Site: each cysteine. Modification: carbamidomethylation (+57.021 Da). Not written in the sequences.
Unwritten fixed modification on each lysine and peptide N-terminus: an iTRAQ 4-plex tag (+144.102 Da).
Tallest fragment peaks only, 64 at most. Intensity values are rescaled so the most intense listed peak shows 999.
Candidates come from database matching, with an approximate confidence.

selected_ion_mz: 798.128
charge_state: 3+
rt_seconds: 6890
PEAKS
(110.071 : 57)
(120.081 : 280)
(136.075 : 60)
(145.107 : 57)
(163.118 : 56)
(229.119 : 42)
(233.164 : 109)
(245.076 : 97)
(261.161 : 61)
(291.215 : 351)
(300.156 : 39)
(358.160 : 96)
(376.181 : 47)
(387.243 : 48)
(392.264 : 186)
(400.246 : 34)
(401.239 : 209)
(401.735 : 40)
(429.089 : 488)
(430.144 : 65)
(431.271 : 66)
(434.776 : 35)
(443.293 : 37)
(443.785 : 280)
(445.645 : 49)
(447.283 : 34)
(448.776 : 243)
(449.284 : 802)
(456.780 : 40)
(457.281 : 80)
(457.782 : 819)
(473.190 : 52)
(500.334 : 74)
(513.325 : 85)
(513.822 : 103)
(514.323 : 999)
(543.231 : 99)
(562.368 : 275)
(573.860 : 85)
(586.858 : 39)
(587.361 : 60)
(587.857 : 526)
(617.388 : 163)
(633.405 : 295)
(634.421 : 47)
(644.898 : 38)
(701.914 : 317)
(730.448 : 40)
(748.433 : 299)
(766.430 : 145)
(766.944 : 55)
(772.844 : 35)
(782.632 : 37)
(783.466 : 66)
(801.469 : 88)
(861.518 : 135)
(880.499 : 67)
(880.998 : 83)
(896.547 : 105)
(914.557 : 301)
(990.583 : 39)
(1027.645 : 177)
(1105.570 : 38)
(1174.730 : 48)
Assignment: EKAPSIIFIDELDAIGTK, 99%
Calculated monoisotopic mass: 2391.3626 Da
Matched intensity: 76%
Cleavages seen: 13 of 17
Protein match: 26S proteasome regulatory subunit 6A (PSMC3, P17980)
Location: 277-294
Taxon: Homo sapiens
Stretches of unproven order: E1-A3, P4-S5, I9-D10
Peak identities: {"120.081": "imm F", "229.119": "internal ID", "233.164": "internal IF-CO", "245.076": "internal DE", "261.161": "internal IF", "291.215": "y1", "300.156": "internal LDA", "358.160": "internal IDE", "392.264": "y2", "401.239": "b5^2", "431.271": "y3-H2O", "448.776": "b6-H2O^2", "449.284": "y3", "457.782": "b6^2", "473.190": "internal DELD", "514.323": "b7^2", "562.368": "y4", "587.857": "b8^2", "617.388": "b3", "633.405": "y5", "701.914": "b10^2", "748.433": "y6", "766.430": "b11^2", "783.466": "b5-H2O", "801.469": "b5", "861.518": "y7", "880.499": "b13^2", "880.998": "b13^2 13C", "896.547": "b6-H2O", "914.557": "b6", "1027.645": "b7"}

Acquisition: Sampled organism(s): Homo sapiens. Recorded for this sample: strain: HCT116; material: cells; health: colorectal cancer; itraq mix: metastatic clone (116, 117) vs non-metastatic parent clone (114, 115). Proteolysis: trypsin. These spectra were measured on LTQ Orbitrap Velos.